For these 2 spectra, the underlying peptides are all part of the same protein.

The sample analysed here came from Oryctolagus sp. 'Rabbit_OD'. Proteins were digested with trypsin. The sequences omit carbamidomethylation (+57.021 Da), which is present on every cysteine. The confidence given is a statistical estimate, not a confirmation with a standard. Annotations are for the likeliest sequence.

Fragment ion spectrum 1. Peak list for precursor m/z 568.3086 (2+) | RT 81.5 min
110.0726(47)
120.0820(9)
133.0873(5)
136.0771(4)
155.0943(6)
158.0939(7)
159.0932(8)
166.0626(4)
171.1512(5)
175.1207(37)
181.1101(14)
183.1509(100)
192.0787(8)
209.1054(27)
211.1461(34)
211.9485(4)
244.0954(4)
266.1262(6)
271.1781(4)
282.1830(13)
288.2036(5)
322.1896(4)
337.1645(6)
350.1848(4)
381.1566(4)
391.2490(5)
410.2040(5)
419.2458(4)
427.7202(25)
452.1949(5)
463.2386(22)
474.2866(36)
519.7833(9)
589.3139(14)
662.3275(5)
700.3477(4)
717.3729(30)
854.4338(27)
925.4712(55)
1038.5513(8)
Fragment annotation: 110.0726 -> H immonium, 158.0939 -> y1-NH3, 159.0932 -> W immonium, 175.1207 -> y1, 181.1101 -> internal AH-CO, 183.1509 -> a2, 209.1054 -> internal AH, 211.1461 -> b2, 244.0954 -> internal QD, 266.1262 -> internal HQ, 271.1781 -> y2-NH3, 282.1830 -> b3, 288.2036 -> y2, 322.1896 -> internal IAH, 337.1645 -> internal AHQ, 350.1848 -> y5-H2O²⁺, 381.1566 -> internal HQD, 391.2490 -> a4, 419.2458 -> b4, 427.7202 -> y6²⁺, 452.1949 -> internal AHQD, 463.2386 -> y7²⁺, 474.2866 -> y3, 519.7833 -> y8²⁺, 589.3139 -> y4, 662.3275 -> b6, 700.3477 -> y5-NH3, 717.3729 -> y5, 854.4338 -> y6, 925.4712 -> y7, 1038.5513 -> y8
Suggested sequence: PIAHQDWLR
Assignment confidence: 99%

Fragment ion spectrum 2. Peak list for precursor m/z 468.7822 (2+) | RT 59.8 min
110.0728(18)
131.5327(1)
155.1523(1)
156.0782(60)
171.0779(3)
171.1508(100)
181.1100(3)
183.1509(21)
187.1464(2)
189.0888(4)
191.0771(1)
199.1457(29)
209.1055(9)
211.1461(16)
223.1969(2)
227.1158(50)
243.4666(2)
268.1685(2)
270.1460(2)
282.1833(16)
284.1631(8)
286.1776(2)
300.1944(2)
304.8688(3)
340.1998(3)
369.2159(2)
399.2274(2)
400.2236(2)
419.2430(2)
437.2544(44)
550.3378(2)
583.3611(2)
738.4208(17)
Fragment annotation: 110.0728 -> H immonium, 156.0782 -> y1, 171.0779 -> internal ST-H2O, 171.1508 -> a2, 183.1509 -> internal LP-CO, 189.0888 -> internal ST, 199.1457 -> b2, 209.1055 -> y2-H2O, 211.1461 -> internal LP, 227.1158 -> y2, 268.1685 -> b3-H2O, 282.1833 -> internal PIA, 286.1776 -> b3, 340.1998 -> y3, 369.2159 -> b4-H2O, 399.2274 -> internal STLP, 419.2430 -> y4-H2O, 437.2544 -> y4, 550.3378 -> y5, 738.4208 -> y7
Suggested sequence: VVSTLPIAH
Assignment confidence: 99%

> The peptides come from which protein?
Immunoglobulin heavy constant mu (IGHM, G1THZ6, Oryctolagus cuniculus).

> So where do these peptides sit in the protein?
VVSTLPIAH (192-200), PIAHQDWLR (197-205).

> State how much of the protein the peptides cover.
The sequence coverage is 14 of 337 residues, equal to 4%.